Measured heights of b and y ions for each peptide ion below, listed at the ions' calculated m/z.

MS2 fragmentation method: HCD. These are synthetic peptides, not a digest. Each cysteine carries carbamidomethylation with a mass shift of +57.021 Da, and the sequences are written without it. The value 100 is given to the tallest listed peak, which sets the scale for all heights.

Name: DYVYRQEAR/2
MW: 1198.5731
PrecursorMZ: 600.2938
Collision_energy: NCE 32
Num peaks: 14
175.119 21 y_1+
246.156 62 y_2+
279.098 26 b_2+
330.183 1 y_5++
375.199 2 y_3+
378.166 7 b_3+
411.714 2 y_6++
461.249 4 y_7++
503.257 8 y_4+
542.780 100 y_8++
697.330 3 b_5+
825.389 2 b_6+
954.432 23 b_7+
1025.469 6 b_8+

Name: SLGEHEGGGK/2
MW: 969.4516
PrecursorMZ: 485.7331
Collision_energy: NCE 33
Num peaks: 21
147.113 7 y_1+
201.123 30 b_2+
204.134 6 y_2+
258.145 12 b_3+
261.156 4 y_3+
292.643 18 y_6++
318.177 23 y_4+
357.164 4 y_7++
385.675 50 y_8++
387.187 1 b_4+
442.217 27 y_9++
447.220 26 y_5+
524.246 4 b_5+
584.279 40 y_6+
653.289 3 b_6+
710.310 1 b_7+
713.321 7 y_7+
767.332 2 b_8+
770.343 100 y_8+
824.353 3 b_9+
883.427 2 y_9+

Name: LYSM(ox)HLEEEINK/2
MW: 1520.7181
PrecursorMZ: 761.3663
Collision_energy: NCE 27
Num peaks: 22
147.113 3 y_1+
261.156 8 y_2+
277.155 2 b_2+
364.187 1 b_3+
374.240 3 y_3+
503.282 2 y_4+
506.259 2 y_8++
579.777 2 y_9++
623.293 11 y_10++
632.325 3 y_5+
648.281 2 b_5+
704.824 6 y_11++
761.368 100 y_6+
874.452 4 y_7+
890.408 3 b_7+
1011.511 5 y_8+
1019.450 2 b_8+
1148.493 6 b_9+
1158.546 1 y_9+
1245.578 4 y_10+
1261.577 4 b_10+
1375.620 1 b_11+

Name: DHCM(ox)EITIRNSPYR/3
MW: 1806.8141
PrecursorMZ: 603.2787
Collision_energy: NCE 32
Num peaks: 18
175.119 16 y_1+
253.093 100 b_2+
396.709 1 y_6++
413.124 15 b_3+
435.235 3 y_3+
453.251 3 y_7++
503.775 11 y_8++
522.267 4 y_4+
560.159 1 b_4+
560.317 21 y_9++
624.838 16 y_10++
636.310 5 y_5+
687.300 4 b_11++
689.202 4 b_5+
698.356 20 y_11++
778.371 73 y_12++
802.286 3 b_6+
817.359 3 b_13++

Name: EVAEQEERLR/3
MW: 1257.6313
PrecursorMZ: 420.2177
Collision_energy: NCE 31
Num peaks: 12
175.119 12 y_1+
222.656 5 y_3++
287.177 11 y_4++
288.203 4 y_2+
351.698 7 y_5++
415.728 33 y_6++
444.304 2 y_3+
480.249 36 y_7++
515.767 100 y_8++
565.302 4 y_9++
573.347 2 y_4+
702.389 2 y_5+

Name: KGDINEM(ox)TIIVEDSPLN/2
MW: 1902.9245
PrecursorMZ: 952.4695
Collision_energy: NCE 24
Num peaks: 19
343.198 100 y_3+
430.230 15 y_4+
545.257 6 y_5+
566.289 17 b_10++
615.824 13 b_11++
674.299 15 y_6+
680.345 12 b_12++
737.858 6 b_13++
773.368 29 y_7+
781.374 24 b_14++
829.901 14 b_15++
886.452 23 y_8+
905.403 7 b_8+
1018.487 46 b_9+
1131.571 54 b_10+
1230.640 43 b_11+
1359.682 17 b_12+
1474.709 10 b_13+
1561.741 16 b_14+

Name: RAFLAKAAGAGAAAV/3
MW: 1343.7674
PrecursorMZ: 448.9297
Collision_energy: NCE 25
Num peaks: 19
118.086 47 y_1+
189.123 29 y_2+
228.146 2 b_2+
260.160 2 y_3+
375.214 3 b_3+
415.256 3 b_8++
443.767 2 b_9++
479.285 7 b_10++
488.298 10 b_4+
507.796 21 b_11++
543.314 68 b_12++
559.335 18 b_5+
578.833 100 b_13++
614.352 38 b_14++
687.430 6 b_6+
758.467 7 b_7+
829.504 9 b_8+
886.526 2 b_9+
957.563 2 b_10+

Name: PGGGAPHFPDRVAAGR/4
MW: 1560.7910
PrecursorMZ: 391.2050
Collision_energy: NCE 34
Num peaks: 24
155.081 17 b_2+
175.119 45 y_1+
212.103 7 b_3+
232.140 6 y_2+
269.124 9 b_4+
287.640 13 b_7++
303.178 8 y_3+
315.196 42 y_6++
340.162 43 b_5+
372.709 6 y_7++
374.215 15 y_4+
375.869 24 y_10+++
408.220 17 y_11+++
421.236 100 y_8++
437.214 24 b_6+
473.283 22 y_5+
488.920 6 y_15+++
494.770 92 y_9++
563.299 43 y_10++
574.273 7 b_7+
611.826 52 y_11++
629.384 4 y_6+
647.344 5 y_12++
675.855 5 y_13++

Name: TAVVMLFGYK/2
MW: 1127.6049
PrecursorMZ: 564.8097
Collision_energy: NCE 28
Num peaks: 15
147.113 3 y_1+
173.092 76 b_2+
272.160 38 b_3+
310.176 4 y_2+
367.198 9 y_3+
371.229 7 b_4+
429.233 2 y_7++
478.767 4 y_8++
502.269 2 b_5+
514.266 14 y_4+
627.350 18 y_5+
758.391 76 y_6+
857.459 100 y_7+
956.527 80 y_8+
1027.564 9 y_9+

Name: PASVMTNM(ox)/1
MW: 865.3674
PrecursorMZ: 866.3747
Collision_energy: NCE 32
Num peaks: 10
166.053 28 y_1+
169.097 33 b_2+
256.129 80 b_3+
280.096 54 y_2+
355.198 100 b_4+
381.144 51 y_3+
486.238 43 b_5+
512.184 37 y_4+
587.286 20 b_6+
701.329 17 b_7+

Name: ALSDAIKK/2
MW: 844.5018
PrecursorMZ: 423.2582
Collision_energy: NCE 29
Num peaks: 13
147.113 10 y_1+
185.128 25 b_2+
272.160 2 b_3+
275.208 18 y_2+
331.198 8 y_6++
387.187 10 b_4+
387.740 13 y_7++
388.292 4 y_3+
458.225 2 b_5+
459.329 14 y_4+
574.356 10 y_5+
661.388 100 y_6+
774.472 6 y_7+